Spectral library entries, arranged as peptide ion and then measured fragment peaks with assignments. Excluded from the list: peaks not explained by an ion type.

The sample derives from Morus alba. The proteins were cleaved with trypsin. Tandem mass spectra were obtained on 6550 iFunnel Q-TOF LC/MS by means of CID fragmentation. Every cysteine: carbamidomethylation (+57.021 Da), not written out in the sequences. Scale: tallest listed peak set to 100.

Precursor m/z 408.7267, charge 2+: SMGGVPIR
60.044	13	a1
72.079	8	Imm-V
86.095	10	Imm-L/I
175.119	6	y1
191.084	84	a2
219.079	41	b2
276.099	6	b3
365.207	15	y7^2
368.225	5	y3-NH3
385.257	16	y3
432.186	6	b5
484.322	8	y4
541.345	9	y5
598.368	100	y6
Estimated probability: 99%

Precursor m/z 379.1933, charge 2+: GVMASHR
72.080	16	Imm-V
104.054	71	Imm-M
110.070	57	Imm-H
129.099	100	a2
157.095	39	b2
288.137	23	b3
292.129	11	b6^2
301.145	81	y5^2
312.173	19	y2
359.169	9	b4
399.204	18	y3
470.245	88	y4
583.265	42	b6
601.288	79	y5
Estimated probability: 90%

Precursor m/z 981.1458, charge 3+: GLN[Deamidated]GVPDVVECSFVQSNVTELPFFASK
72.080	100	Imm-V
86.097	23	Imm-L/I
120.080	47	Imm-F
234.143	42	y2
272.122	27	internal N[Deamidated]GV
305.184	29	y3
330.139	19	internal QSN
375.201	26	internal FVQ
414.237	80	a5
442.228	48	b5
452.250	23	y4
463.232	26	internal PFFA
696.366	84	y6
753.376	37	b8
783.911	19	y14^2
809.442	36	y7
852.447	23	b9
938.504	40	y8
1039.544	71	y9
1138.606	31	y10
1242.106	18	y22-NH3^2
1250.610	17	y22^2
1252.649	19	y11
1339.670	40	y12
1474.685	17	b14
Estimated probability: 90%

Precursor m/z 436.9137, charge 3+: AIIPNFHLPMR
70.066	7	Imm-P
86.095	100	Imm-L/I
157.132	71	a2
175.117	6	y1
185.128	43	b2
298.207	6	b3
400.711	3	y6^2
403.212	13	y3
457.740	3	y7^2
506.268	25	y8^2
509.313	3	b5
562.800	50	y9^2
653.355	14	y5
800.427	4	y6
Estimated probability: 99%